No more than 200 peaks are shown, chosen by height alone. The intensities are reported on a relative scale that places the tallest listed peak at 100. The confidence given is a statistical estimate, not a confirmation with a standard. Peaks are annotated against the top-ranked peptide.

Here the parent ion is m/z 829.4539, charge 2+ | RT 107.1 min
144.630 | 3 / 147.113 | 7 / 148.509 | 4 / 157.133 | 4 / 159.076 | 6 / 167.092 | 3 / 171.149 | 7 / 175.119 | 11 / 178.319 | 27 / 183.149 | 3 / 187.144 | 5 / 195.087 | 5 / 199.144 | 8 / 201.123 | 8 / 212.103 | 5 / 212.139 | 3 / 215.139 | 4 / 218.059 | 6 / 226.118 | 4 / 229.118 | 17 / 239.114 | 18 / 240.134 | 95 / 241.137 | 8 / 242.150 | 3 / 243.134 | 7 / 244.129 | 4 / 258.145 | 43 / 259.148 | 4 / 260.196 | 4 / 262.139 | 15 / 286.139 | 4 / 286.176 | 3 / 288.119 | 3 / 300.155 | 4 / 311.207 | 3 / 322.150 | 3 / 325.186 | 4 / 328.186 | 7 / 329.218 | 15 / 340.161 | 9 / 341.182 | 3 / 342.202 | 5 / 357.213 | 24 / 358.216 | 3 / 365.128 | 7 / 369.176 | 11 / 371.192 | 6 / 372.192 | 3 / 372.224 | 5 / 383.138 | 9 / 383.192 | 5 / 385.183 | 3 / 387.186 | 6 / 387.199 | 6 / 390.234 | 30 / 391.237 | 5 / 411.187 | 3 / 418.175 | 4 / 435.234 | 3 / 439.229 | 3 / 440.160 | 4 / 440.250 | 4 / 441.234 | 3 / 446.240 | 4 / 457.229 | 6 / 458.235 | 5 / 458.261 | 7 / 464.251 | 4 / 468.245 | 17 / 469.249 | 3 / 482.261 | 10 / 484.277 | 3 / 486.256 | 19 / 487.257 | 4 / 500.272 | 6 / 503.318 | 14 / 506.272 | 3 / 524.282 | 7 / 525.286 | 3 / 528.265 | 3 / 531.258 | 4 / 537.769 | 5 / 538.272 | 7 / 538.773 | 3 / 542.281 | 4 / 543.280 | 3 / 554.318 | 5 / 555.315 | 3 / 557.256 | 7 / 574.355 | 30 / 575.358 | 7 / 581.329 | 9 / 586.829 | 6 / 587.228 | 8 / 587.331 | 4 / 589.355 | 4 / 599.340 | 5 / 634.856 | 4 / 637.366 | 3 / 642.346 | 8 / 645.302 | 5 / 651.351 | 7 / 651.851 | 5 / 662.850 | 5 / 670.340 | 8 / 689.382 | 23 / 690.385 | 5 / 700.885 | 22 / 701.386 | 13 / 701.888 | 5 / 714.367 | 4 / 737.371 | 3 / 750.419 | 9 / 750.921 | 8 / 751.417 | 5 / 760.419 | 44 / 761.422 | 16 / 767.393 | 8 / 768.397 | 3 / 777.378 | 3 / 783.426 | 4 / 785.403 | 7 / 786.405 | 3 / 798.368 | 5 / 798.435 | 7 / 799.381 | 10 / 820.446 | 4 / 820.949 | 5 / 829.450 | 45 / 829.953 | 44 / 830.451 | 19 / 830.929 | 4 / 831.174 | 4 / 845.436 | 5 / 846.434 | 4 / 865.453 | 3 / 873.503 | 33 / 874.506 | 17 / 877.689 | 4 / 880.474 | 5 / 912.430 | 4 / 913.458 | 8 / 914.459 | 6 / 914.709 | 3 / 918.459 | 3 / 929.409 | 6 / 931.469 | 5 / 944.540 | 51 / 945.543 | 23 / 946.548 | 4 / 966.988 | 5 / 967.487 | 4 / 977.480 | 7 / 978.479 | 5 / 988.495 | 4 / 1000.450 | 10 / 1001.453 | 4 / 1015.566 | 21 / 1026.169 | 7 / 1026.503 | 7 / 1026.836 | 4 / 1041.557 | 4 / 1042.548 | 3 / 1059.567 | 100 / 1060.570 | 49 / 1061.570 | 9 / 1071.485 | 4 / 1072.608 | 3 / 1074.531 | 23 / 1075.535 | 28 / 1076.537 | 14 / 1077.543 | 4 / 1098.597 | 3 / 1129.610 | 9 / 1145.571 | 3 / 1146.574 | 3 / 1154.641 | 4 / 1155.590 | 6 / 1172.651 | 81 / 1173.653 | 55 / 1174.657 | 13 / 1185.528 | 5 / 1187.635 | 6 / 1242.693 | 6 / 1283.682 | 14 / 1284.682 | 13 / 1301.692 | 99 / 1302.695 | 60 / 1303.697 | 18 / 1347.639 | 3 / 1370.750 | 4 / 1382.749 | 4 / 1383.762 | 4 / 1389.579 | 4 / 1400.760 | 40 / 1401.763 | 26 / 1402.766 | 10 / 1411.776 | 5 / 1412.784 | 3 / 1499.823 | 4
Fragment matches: y1+ (147.113) | y2+ (262.139) | y3+ (390.234) | y4+ (503.318) | y5+ (574.355) | y6+ (689.382) | y7+ (760.419) | y8+ (873.503) | y9+ (944.540) | y10+ (1059.567) | y11+ (1172.651) | y11++ (586.829) | y12+ (1301.692) | y12++ (651.351) | y13+ (1400.760) | y13++ (700.885) | y14+ (1499.823) | y14++ (750.419) | b2+ (159.076) | b3+ (258.145) | b4+ (357.213) | b5+ (486.256) | b6+ (599.340) | b7+ (714.367) | b8+ (785.403) | b12+ (1155.590) | y2-H2O+ (244.129) | y3-H2O+ (372.224) | y10-H2O+ (1041.557) | y10-NH3+ (1042.548) | y11-H2O+ (1154.641) | y12-H2O+ (1283.682) | y12-H2O++ (642.346) | y13-H2O+ (1382.749) | b3-H2O+ (240.134) | b5-H2O+ (468.245) | b6-H2O+ (581.329) | b8-H2O+ (767.393) | b9-H2O+ (880.474) | a4+ (329.218) | a5+ (458.261) | precursor-H2O++ (820.446) | precursor++ (829.450) | int. VV-CO (171.149) | int. VV (199.144) | int. TV (201.123) | int. EL-CO (215.139) | int. VE (229.118) | int. EL (243.134) | int. LDA (300.155) | int. VVE (328.186) | int. VEL (342.202) | int. DALA (371.192) | int. VELD (457.229) | b3-H2O+ 13C (241.137) | b3+ 13C (259.148) | b4+ 13C (358.216) | int. DALA 13C (372.192) | y3+ 13C (391.237) | b5-H2O+ 13C (469.249) | b5+ 13C (487.257) | y5+ 13C (575.358) | y11++ 13C (587.331) | y12++ 13C (651.851) | y6+ 13C (690.385) | y13++ 13C (701.386) | y13++ 13C2 (701.888) | y14++ 13C (750.921) | y14++ 13C2 (751.417) | y7+ 13C (761.422) | b8-H2O+ 13C (768.397) | b8+ 13C (786.405) | precursor-H2O++ 13C (820.949) | precursor++ 13C (829.953) | precursor++ 13C2 (830.451) | y8+ 13C (874.506) | y9+ 13C (945.543) | y9+ 13C2 (946.548) | y10+ 13C (1060.570) | y10+ 13C2 (1061.570) | y11+ 13C (1173.653) | y11+ 13C2 (1174.657) | y12-H2O+ 13C (1284.682) | y12+ 13C (1302.695) | y12+ 13C2 (1303.697) | y13-H2O+ 13C (1383.762) | y13+ 13C (1401.763) | y13+ 13C2 (1402.766)
Call: GTVVELDALADAIKDK
Assignment confidence: very strong
Calculated monoisotopic mass: 1656.8934 Da | Error: -0.1 ppm | Bond coverage: 14 of 15 | Order taken from the database: G1-T2

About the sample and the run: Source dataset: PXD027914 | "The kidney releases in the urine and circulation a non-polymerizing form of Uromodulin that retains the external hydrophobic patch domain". Digestion of the proteins employed trypsin. Precursor fragmentation: HCD.